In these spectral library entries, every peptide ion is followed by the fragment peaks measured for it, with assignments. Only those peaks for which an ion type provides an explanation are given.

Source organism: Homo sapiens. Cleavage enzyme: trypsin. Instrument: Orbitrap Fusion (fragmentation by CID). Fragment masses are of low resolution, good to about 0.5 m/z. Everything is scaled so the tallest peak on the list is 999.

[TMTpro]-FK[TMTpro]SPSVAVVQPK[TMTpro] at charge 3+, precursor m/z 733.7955
x=451.35 y=82 (y1)
x=548.43 y=837 (y2)
x=549.37 y=136 (y2 M+1)
x=628.13 y=215 (b6²⁺)
x=658.52 y=86 (y10²⁺ or y3-H2O)
x=659.43 y=182 (y3-NH3)
x=660.39 y=33 (y3-NH3 M+1)
x=663.37 y=388 (b7²⁺)
x=676.51 y=116 (y3)
x=677.61 y=30 (y3 M+1)
x=713.16 y=999 (b8²⁺)
x=762.43 y=501 (b9²⁺)
x=775.54 y=223 (y4)
x=776.57 y=65 (y4 M+1)
x=826.48 y=723 (b10²⁺)
x=874.61 y=97 (y5)
x=945.58 y=75 (y6)
Conf.: 99%